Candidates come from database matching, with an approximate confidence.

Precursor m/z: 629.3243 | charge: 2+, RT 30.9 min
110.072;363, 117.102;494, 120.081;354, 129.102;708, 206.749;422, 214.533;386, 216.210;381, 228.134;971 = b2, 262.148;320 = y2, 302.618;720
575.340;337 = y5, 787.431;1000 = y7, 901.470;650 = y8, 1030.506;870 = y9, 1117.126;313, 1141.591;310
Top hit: VQENPDLSISR
Probability correct: 0.99
Mods: none | Formula: C52H88N16O20 | Monoisotopic mass: 1256.6361 Da | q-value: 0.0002 | Species: Aspergillus brasiliensis | Precursor neutral mass: 1256.634 Da | Residues the ladder does not order: V1-Q2, P5-D6, L7-I9, S10-R11

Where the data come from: Sample species: Aspergillus brasiliensis CBS 101740. The sample: strain: CBS 101740; material: conidia; treatment: pulsed light; dose: 1.24 J/cm2. Cleavage enzyme: trypsin. Data acquired on Q Exactive HF.